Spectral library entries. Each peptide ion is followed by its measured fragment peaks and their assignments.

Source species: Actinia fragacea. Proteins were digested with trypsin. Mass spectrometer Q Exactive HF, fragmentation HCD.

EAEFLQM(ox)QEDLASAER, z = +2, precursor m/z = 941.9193
- (101.071,23%) (immonium Q)
- (120.080,51%) (immonium F)
- (129.102,21%)
- (155.081,19%)
- (195.087,23%)
- (201.086,26%) (b2)
- (229.092,40%)
- (229.153,24%)
- (239.113,60%)
- (242.148,25%)
- (257.123,33%)
- (277.116,20%)
- (330.127,40%) (b3)
- (339.200,20%)
- (342.175,23%)
- (356.190,54%)
- (425.211,28%)
- (455.258,37%)
- (459.184,36%) (b4-18)
- (462.228,45%) (y4)
- (477.196,19%) (b4)
- (498.325,100%)
- (533.264,25%) (y5)
- (586.296,22%)
- (646.345,23%) (y6)
- (698.307,30%)
- (761.370,23%) (y7)
- (778.844,26%)
- (822.861,26%)
- (890.413,28%) (y8)
- (933.414,28%) (p-17^2)
- (1018.473,47%) (y9)
- (1101.508,42%) (y10-64)
- (1165.504,41%) (y10)
- (1229.560,29%) (y11-64)
- (1276.550,23%) (y11-17)
- (1293.559,38%) (y11)
- (1328.531,34%)
- (1543.665,20%)
- (1644.724,46%) (b15-64)
Estimated confidence: fairly confident

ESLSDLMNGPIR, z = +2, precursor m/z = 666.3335
- (102.055,12%) (a1)
- (115.086,13%)
- (120.081,29%)
- (129.102,25%)
- (136.075,17%)
- (141.102,12%)
- (143.081,16%)
- (143.117,14%)
- (147.112,31%)
- (157.096,12%)
- (157.133,14%)
- (159.091,16%)
- (169.096,16%)
- (171.112,19%)
- (173.128,14%)
- (175.118,13%) (y1)
- (186.123,100%)
- (199.071,17%) (b2-18)
- (201.122,20%)
- (210.595,12%)
- (214.118,64%)
- (217.081,16%) (b2)
- (228.134,13%)
- (242.149,20%)
- (244.164,20%)
- (260.196,14%)
- (285.155,44%)
- (312.154,15%) (b3-18)
- (442.274,19%) (y4)
- (556.317,29%) (y5)
- (674.274,13%)
- (687.358,34%) (y6)
- (800.442,29%) (y7)
- (804.428,15%)
- (890.446,16%)
- (915.467,40%) (y8)
- (933.462,32%)
- (1002.497,54%) (y9)
- (1046.553,24%)
- (1117.586,42%)
Estimated confidence: confident